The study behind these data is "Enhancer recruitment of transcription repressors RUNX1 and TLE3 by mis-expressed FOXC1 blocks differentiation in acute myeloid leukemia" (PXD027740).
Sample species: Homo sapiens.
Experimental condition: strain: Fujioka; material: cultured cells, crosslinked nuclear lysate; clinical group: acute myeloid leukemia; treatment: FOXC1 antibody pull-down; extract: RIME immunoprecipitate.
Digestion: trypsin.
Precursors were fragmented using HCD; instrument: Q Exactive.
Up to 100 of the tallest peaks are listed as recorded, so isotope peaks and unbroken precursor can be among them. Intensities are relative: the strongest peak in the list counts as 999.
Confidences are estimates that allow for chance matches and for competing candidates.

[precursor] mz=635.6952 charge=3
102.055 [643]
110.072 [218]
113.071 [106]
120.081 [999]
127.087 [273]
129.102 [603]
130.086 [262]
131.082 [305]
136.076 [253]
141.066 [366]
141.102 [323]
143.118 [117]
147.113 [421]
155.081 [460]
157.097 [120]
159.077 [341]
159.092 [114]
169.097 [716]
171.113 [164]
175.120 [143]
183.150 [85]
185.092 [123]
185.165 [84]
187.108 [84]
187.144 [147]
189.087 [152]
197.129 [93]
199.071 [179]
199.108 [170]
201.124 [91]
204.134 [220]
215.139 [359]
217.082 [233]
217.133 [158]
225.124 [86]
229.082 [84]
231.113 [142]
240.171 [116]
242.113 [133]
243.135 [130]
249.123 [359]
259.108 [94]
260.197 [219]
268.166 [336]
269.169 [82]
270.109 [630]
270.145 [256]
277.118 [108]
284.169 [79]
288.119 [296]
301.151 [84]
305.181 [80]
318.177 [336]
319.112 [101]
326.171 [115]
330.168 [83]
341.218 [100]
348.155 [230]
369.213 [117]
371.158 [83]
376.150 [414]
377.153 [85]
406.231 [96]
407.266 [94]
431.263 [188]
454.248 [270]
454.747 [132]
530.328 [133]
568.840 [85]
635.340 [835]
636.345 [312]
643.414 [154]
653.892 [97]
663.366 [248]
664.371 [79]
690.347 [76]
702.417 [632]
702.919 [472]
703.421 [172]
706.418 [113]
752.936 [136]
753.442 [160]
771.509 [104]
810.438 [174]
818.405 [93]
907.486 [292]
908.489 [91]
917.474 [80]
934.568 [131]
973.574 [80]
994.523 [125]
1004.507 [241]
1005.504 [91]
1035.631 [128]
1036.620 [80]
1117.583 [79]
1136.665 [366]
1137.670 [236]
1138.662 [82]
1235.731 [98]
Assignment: ASELTPAVTTYKLVINGK
Estimated confidence: firm, 99%
Other possibilities: -
Modifications: none
Chemical formula: C86H145N21O27
Calculated monoisotopic mass: 1904.0619 Da
Precursor error: +1.0 ppm
Matched intensity: 43%
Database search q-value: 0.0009
Precursor neutral mass: 1904.064 Da
Peak assignments: 102.055 is imm E, 129.102 is y1-H2O, 130.086 is y1-NH3, 131.082 is a2, 136.076 is imm Y, 141.066 is b2-H2O, 147.113 is y1, 159.077 is b2, 187.108 is y2-NH3, 204.134 is y2, 268.166 is internal-PAV, 269.169 is internal-PAV M+1, 270.109 is b3-H2O, 270.145 is internal-TPA, 288.119 is b3, 301.151 is y3-NH3, 318.177 is y3, 330.168 is internal-SEL, 369.213 is internal-TPAV, 431.263 is y4, 530.328 is y5, 568.840 is y10(2+), 643.414 is y6, 653.892 is y12(2+), 702.417 is y13(2+), 702.919 is y13(2+) M+1, 703.421 is y13(2+) M+2, 752.936 is y14(2+), 753.442 is y14(2+) M+1, 771.509 is y7, 934.568 is y8, 1035.631 is y9, 1136.665 is y10, 1137.670 is y10 M+1, 1235.731 is y11